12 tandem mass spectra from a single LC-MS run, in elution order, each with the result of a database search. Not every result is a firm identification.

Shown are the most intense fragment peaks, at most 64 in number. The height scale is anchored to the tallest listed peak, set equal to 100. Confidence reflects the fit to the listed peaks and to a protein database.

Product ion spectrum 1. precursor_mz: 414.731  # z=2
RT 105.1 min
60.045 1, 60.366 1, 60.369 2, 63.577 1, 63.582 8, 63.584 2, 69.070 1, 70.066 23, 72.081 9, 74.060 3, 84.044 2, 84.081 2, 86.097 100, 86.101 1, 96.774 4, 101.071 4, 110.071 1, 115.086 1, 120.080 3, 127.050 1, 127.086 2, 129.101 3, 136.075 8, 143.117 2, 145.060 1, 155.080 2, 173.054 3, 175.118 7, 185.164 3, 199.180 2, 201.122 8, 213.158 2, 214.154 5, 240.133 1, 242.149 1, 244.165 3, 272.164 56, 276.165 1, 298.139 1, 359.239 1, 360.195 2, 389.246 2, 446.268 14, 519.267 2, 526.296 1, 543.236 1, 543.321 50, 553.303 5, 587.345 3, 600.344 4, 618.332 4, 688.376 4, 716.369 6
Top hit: GDLPGLTR, probability 99%
PTMs: none | Molecular formula: C35H61N11O12 | Intensity explained: 69%
Peak identities:
60.045 1 "?", 60.366 1 "?", 60.369 2 "?", 63.577 1 "?", 63.582 8 "?", 63.584 2 "?", 69.070 1 "?", 70.066 23 "imm P", 72.081 9 "?", 74.060 3 "imm T", 84.044 2 "?", 84.081 2 "?", 86.097 100 "imm L/I", 86.101 1 "?", 96.774 4 "?", 101.071 4 "?", 110.071 1 "?", 115.086 1 "?", 120.080 3 "?", 127.050 1 "?", 127.086 2 "int. PG-CO", 129.101 3 "?", 136.075 8 "?", 143.117 2 "?", 145.060 1 "a2", 155.080 2 "int. PG", 173.054 3 "b2", 175.118 7 "y1", 185.164 3 "?", 199.180 2 "?", 201.122 8 "?", 213.158 2 "?", 214.154 5 "?", 240.133 1 "?", 242.149 1 "?", 244.165 3 "?", 272.164 56 "y5++", 276.165 1 "y2", 298.139 1 "?", 359.239 1 "?", 360.195 2 "?", 389.246 2 "y3", 446.268 14 "y4", 519.267 2 "?", 526.296 1 "y5-NH3", 543.236 1 "?", 543.321 50 "y5", 553.303 5 "?", 587.345 3 "?", 600.344 4 "?", 618.332 4 "?", 688.376 4 "?", 716.369 6 "?"

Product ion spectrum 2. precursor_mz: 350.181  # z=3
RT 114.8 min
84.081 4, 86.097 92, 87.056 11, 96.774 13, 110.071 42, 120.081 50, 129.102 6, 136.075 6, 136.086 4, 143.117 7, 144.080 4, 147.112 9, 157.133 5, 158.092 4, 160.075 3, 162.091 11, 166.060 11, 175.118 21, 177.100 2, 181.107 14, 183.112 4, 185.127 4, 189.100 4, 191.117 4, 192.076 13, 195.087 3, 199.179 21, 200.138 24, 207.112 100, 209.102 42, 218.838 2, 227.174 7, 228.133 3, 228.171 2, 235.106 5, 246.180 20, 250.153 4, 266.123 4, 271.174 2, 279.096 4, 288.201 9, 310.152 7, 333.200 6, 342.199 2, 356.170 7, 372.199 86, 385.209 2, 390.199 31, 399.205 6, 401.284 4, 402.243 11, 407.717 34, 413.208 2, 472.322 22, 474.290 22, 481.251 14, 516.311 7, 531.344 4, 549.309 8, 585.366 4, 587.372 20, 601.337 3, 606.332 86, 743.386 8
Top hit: SFAHGFNIR, probability 99%
PTMs: none | Molecular formula: C48H69N15O12 | Intensity explained: 69%
Peak identities:
84.081 4 "?", 86.097 92 "imm L/I", 87.056 11 "imm N", 96.774 13 "?", 110.071 42 "imm H", 120.081 50 "imm F", 129.102 6 "?", 136.075 6 "?", 136.086 4 "?", 143.117 7 "?", 144.080 4 "?", 147.112 9 "?", 157.133 5 "?", 158.092 4 "y1-NH3", 160.075 3 "?", 162.091 11 "?", 166.060 11 "?", 175.118 21 "y1", 177.100 2 "?", 181.107 14 "int. AH-CO", 183.112 4 "?", 185.127 4 "?", 189.100 4 "?", 191.117 4 "?", 192.076 13 "?", 195.087 3 "int. HG", 199.179 21 "?", 200.138 24 "int. NI-CO", 207.112 100 "a2", 209.102 42 "int. AH", 218.838 2 "?", 227.174 7 "?", 228.133 3 "int. NI", 228.171 2 "?", 235.106 5 "b2", 246.180 20 "?", 250.153 4 "?", 266.123 4 "int. AHG", 271.174 2 "y2-NH3", 279.096 4 "?", 288.201 9 "y2", 310.152 7 "?", 333.200 6 "?", 342.199 2 "?", 356.170 7 "int. FAH", 372.199 86 "y6++", 385.209 2 "?", 390.199 31 "?", 399.205 6 "y7-NH3++", 401.284 4 "?", 402.243 11 "y3", 407.717 34 "y7++", 413.208 2 "?", 472.322 22 "?", 474.290 22 "?", 481.251 14 "y8++", 516.311 7 "?", 531.344 4 "?", 549.309 8 "y4", 585.366 4 "?", 587.372 20 "?", 601.337 3 "?", 606.332 86 "y5", 743.386 8 "y6"

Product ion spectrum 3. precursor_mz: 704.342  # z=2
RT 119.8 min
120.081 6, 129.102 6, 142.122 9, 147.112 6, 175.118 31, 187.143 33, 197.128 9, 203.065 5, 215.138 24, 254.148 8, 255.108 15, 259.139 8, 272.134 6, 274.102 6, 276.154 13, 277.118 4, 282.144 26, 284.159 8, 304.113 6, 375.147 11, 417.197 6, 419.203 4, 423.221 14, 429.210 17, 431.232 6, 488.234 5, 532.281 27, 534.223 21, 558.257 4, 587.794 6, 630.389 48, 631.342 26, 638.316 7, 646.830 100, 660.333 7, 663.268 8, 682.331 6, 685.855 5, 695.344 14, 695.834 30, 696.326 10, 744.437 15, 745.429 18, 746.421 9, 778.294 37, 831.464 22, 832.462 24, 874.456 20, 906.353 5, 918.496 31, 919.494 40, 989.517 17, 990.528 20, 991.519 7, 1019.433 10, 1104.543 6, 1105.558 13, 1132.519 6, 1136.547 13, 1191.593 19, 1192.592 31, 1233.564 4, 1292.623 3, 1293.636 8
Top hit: no peptide assigned

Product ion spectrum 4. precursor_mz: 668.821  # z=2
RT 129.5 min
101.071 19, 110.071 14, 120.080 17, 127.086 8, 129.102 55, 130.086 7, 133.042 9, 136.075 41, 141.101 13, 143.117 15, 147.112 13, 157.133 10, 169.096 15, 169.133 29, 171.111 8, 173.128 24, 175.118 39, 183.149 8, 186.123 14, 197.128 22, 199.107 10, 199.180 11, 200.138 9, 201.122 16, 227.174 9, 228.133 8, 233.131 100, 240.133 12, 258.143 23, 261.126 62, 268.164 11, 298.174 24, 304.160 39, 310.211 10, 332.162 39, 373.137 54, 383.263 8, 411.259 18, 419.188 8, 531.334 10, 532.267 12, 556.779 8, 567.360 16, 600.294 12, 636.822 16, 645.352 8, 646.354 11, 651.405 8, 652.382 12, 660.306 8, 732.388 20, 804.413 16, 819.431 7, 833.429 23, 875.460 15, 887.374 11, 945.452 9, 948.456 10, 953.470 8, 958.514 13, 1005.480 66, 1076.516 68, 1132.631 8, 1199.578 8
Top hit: M[+15.9949]LAGDTSILDER, probability 99%
PTMs: oxidation on M1 | Molecular formula: C54H93N15O22S | Intensity explained: 44%
Peak identities:
101.071 19 "?", 110.071 14 "?", 120.080 17 "?", 127.086 8 "?", 129.102 55 "?", 130.086 7 "?", 133.042 9 "?", 136.075 41 "?", 141.101 13 "?", 143.117 15 "?", 147.112 13 "?", 157.133 10 "?", 169.096 15 "?", 169.133 29 "?", 171.111 8 "?", 173.128 24 "?", 175.118 39 "y1", 183.149 8 "?", 186.123 14 "?", 197.128 22 "b2-CH4SO", 199.107 10 "?", 199.180 11 "?", 200.138 9 "?", 201.122 16 "?", 227.174 9 "?", 228.133 8 "?", 233.131 100 "a2", 240.133 12 "?", 258.143 23 "?", 261.126 62 "b2", 268.164 11 "b3-CH4SO", 298.174 24 "?", 304.160 39 "y2", 310.211 10 "?", 332.162 39 "b3", 373.137 54 "?", 383.263 8 "?", 411.259 18 "?", 419.188 8 "y3", 531.334 10 "?", 532.267 12 "y4", 556.779 8 "?", 567.360 16 "?", 600.294 12 "?", 636.822 16 "prec-CH4SO++", 645.352 8 "y5", 646.354 11 "?", 651.405 8 "?", 652.382 12 "?", 660.306 8 "prec-NH3++", 732.388 20 "y6", 804.413 16 "?", 819.431 7 "?", 833.429 23 "y7", 875.460 15 "?", 887.374 11 "?", 945.452 9 "?", 948.456 10 "y8", 953.470 8 "?", 958.514 13 "?", 1005.480 66 "y9", 1076.516 68 "y10", 1132.631 8 "?", 1199.578 8 "?"

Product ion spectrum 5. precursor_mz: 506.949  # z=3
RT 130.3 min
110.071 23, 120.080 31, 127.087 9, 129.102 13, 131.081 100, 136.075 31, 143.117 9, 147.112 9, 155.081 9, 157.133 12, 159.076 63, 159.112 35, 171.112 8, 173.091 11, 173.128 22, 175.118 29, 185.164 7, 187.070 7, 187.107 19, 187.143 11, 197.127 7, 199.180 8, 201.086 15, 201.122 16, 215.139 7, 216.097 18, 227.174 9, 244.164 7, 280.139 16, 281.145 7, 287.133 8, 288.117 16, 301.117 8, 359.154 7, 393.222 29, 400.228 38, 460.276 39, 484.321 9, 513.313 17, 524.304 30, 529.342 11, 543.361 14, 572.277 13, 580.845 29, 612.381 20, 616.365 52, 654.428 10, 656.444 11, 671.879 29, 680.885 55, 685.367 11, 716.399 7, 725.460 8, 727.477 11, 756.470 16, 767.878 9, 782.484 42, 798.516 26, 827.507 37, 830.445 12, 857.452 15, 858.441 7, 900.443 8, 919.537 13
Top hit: unknown

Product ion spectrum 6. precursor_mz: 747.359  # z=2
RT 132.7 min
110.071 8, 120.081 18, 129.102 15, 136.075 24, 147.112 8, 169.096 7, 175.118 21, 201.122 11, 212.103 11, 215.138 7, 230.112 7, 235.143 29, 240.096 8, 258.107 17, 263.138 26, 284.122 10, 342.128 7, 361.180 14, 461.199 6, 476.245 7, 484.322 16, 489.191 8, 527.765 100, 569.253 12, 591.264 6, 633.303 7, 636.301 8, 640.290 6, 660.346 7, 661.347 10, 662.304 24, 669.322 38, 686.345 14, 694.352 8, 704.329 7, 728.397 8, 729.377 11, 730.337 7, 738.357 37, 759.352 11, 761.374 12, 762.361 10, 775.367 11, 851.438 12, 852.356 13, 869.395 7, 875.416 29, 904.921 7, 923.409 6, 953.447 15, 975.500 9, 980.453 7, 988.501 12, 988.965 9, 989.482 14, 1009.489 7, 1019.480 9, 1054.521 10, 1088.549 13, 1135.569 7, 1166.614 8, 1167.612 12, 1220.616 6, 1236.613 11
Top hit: QETFLNVADNSGAK, probability 99%
PTMs: none | Molecular formula: C63H100N18O24 | Intensity explained: 28%
Peak identities:
110.071 8 "?", 120.081 18 "imm F", 129.102 15 "y1-H2O", 136.075 24 "?", 147.112 8 "y1", 169.096 7 "?", 175.118 21 "?", 201.122 11 "y2-NH3", 212.103 11 "?", 215.138 7 "?", 230.112 7 "a2", 235.143 29 "?", 240.096 8 "b2-H2O", 258.107 17 "b2", 263.138 26 "?", 284.122 10 "?", 342.128 7 "b3-NH3", 361.180 14 "?", 461.199 6 "?", 476.245 7 "y5", 484.322 16 "?", 489.191 8 "b4-NH3", 527.765 100 "?", 569.253 12 "?", 591.264 6 "y6", 633.303 7 "?", 636.301 8 "?", 640.290 6 "?", 660.346 7 "?", 661.347 10 "?", 662.304 24 "y7", 669.322 38 "?", 686.345 14 "?", 694.352 8 "?", 704.329 7 "?", 728.397 8 "?", 729.377 11 "?", 730.337 7 "?", 738.357 37 "prec-H2O++", 759.352 11 "?", 761.374 12 "y8", 762.361 10 "?", 775.367 11 "?", 851.438 12 "?", 852.356 13 "?", 869.395 7 "?", 875.416 29 "y9", 904.921 7 "?", 923.409 6 "?", 953.447 15 "?", 975.500 9 "?", 980.453 7 "?", 988.501 12 "y10", 988.965 9 "?", 989.482 14 "?", 1009.489 7 "?", 1019.480 9 "?", 1054.521 10 "?", 1088.549 13 "?", 1135.569 7 "y11", 1166.614 8 "?", 1167.612 12 "?", 1220.616 6 "?", 1236.613 11 "y12"

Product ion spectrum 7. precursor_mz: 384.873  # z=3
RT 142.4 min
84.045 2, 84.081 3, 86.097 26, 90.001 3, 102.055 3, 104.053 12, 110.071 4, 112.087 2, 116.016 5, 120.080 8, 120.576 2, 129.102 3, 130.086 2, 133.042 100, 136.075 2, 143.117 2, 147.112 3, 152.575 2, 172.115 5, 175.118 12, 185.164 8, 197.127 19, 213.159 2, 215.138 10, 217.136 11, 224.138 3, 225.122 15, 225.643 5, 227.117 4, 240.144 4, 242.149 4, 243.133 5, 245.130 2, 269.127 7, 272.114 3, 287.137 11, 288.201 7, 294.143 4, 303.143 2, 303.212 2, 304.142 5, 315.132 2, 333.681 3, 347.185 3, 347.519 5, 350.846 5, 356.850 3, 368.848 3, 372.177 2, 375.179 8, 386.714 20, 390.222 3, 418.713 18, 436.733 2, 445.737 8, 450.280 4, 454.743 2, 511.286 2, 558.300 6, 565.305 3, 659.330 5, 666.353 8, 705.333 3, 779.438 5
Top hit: no reliable match

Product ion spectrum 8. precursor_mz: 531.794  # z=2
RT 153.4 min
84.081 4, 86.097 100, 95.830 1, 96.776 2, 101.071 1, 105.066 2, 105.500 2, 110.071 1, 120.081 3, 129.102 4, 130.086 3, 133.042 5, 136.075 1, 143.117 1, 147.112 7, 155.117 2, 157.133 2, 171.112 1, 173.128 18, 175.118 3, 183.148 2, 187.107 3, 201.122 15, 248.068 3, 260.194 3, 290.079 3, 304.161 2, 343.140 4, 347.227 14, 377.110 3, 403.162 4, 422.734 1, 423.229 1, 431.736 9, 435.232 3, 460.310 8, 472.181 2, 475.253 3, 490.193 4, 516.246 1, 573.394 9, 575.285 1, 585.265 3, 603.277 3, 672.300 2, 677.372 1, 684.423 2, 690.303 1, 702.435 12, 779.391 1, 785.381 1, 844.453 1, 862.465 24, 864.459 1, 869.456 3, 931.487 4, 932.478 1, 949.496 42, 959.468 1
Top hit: ISC[+57.0215]ELLSLK, probability 99%
PTMs: carbamidomethylation on C3 | Molecular formula: C46H83N11O15S | Intensity explained: 88%
Peak identities:
84.081 4 "imm K-NH3", 86.097 100 "imm L/I", 95.830 1 "?", 96.776 2 "?", 101.071 1 "?", 105.066 2 "?", 105.500 2 "?", 110.071 1 "?", 120.081 3 "?", 129.102 4 "y1-H2O", 130.086 3 "y1-NH3", 133.042 5 "imm C(cam)", 136.075 1 "?", 143.117 1 "?", 147.112 7 "y1", 155.117 2 "?", 157.133 2 "?", 171.112 1 "?", 173.128 18 "a2", 175.118 3 "?", 183.148 2 "?", 187.107 3 "?", 201.122 15 "b2", 248.068 3 "int. SC[+57.0215]", 260.194 3 "y2", 290.079 3 "int. C[+57.0215]E", 304.161 2 "?", 343.140 4 "b3-H2O", 347.227 14 "y3", 377.110 3 "int. SC[+57.0215]E", 403.162 4 "int. C[+57.0215]EL", 422.734 1 "y7-H2O++", 423.229 1 "?", 431.736 9 "y7++", 435.232 3 "?", 460.310 8 "y4", 472.181 2 "b4-H2O", 475.253 3 "y8++", 490.193 4 "b4", 516.246 1 "int. C[+57.0215]ELL", 573.394 9 "y5", 575.285 1 "a5", 585.265 3 "b5-H2O", 603.277 3 "b5", 672.300 2 "?", 677.372 1 "?", 684.423 2 "y6-H2O", 690.303 1 "?", 702.435 12 "y6", 779.391 1 "?", 785.381 1 "b7-H2O", 844.453 1 "y7-H2O", 862.465 24 "y7", 864.459 1 "?", 869.456 3 "?", 931.487 4 "y8-H2O", 932.478 1 "y8-NH3", 949.496 42 "y8", 959.468 1 "?"

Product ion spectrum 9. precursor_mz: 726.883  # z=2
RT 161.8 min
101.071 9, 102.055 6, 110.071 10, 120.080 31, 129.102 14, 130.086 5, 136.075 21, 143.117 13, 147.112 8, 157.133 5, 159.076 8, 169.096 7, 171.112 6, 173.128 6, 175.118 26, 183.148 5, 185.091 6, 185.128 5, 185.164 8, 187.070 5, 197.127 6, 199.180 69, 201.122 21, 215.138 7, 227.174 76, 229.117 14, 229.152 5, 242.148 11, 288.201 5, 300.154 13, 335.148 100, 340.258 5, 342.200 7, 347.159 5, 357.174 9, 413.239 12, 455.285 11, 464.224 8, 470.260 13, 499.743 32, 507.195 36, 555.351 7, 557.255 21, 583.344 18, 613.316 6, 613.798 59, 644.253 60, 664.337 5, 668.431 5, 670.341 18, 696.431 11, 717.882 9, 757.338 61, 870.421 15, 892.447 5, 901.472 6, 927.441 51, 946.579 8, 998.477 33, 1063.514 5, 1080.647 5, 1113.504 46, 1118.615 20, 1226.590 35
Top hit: no peptide assigned

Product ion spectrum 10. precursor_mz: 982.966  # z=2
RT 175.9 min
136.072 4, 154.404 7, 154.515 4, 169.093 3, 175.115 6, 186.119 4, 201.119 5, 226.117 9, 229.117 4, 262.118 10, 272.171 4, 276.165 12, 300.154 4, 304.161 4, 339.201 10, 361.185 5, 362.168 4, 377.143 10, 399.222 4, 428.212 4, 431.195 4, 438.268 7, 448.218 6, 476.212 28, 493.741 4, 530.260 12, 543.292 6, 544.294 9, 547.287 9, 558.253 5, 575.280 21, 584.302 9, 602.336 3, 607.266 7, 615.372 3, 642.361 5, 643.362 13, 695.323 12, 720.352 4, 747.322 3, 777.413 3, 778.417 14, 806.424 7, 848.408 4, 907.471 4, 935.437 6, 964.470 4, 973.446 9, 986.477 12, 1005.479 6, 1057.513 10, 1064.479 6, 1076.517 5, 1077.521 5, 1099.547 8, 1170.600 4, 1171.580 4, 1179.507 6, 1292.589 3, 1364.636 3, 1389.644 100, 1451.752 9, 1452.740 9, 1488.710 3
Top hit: VDFNVPLN[+0.9840]DTGAITDDTR at M+1, probability 90%
PTMs: deamidation on N8 | Molecular formula: C83H130N22O33 | Intensity explained: 49%
Peak identities:
136.072 4 "?", 154.404 7 "?", 154.515 4 "?", 169.093 3 "?", 175.115 6 "?", 186.119 4 "?", 201.119 5 "?", 226.117 9 "?", 229.117 4 "int. LN[+0.9840]", 262.118 10 "int. FN", 272.171 4 "?", 276.165 12 "y2", 300.154 4 "?", 304.161 4 "?", 339.201 10 "?", 361.185 5 "int. FNV", 362.168 4 "b3", 377.143 10 "int. DFN", 399.222 4 "?", 428.212 4 "?", 431.195 4 "?", 438.268 7 "?", 448.218 6 "a4", 476.212 28 "b4", 493.741 4 "?", 530.260 12 "?", 543.292 6 "?", 544.294 9 "?", 547.287 9 "a5", 558.253 5 "b5-NH3", 575.280 21 "b5", 584.302 9 "?", 602.336 3 "?", 607.266 7 "y5", 615.372 3 "?", 642.361 5 "?", 643.362 13 "?", 695.323 12 "y13++", 720.352 4 "y6", 747.322 3 "?", 777.413 3 "?", 778.417 14 "?", 806.424 7 "?", 848.408 4 "y8", 907.471 4 "?", 935.437 6 "?", 964.470 4 "?", 973.446 9 "?", 986.477 12 "?", 1005.479 6 "?", 1057.513 10 "?", 1064.479 6 "y10", 1076.517 5 "?", 1077.521 5 "?", 1099.547 8 "?", 1170.600 4 "?", 1171.580 4 "?", 1179.507 6 "y11", 1292.589 3 "y12", 1364.636 3 "?", 1389.644 100 "y13", 1451.752 9 "?", 1452.740 9 "?", 1488.710 3 "y14"

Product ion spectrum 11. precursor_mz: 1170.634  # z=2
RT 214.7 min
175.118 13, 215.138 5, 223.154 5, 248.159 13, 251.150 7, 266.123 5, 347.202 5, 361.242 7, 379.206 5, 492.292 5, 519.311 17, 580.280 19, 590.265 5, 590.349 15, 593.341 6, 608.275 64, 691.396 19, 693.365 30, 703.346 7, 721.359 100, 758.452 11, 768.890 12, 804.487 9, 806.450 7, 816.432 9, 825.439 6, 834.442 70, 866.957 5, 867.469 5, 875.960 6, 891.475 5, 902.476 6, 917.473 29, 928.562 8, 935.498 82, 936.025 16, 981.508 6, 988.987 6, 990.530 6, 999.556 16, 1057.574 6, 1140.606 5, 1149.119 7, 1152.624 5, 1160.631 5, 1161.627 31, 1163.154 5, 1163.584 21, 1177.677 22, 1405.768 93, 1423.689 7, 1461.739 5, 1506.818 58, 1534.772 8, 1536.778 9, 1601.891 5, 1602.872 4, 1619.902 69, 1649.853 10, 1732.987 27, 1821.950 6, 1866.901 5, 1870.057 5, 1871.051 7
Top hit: no peptide assigned

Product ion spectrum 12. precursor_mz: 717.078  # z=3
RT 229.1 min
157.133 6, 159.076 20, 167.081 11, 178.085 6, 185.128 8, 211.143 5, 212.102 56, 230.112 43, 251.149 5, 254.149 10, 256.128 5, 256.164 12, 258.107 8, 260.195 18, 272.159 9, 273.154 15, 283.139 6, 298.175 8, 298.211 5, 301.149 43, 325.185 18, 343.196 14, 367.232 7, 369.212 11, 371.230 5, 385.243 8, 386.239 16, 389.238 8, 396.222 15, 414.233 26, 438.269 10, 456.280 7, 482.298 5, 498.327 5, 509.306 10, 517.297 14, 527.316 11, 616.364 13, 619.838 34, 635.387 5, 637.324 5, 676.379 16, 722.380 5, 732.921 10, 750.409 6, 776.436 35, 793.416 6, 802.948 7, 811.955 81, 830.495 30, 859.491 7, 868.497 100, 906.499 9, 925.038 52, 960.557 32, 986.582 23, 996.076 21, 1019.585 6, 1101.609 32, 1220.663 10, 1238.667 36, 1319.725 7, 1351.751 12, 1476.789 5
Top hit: no peptide assigned

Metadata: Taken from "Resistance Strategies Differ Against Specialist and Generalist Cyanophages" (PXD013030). Conditions of this sample: organism: Synechococcus; treatment: cyanophage infection. Protein cleavage by trypsin. Run on Q Exactive, fragmented with HCD.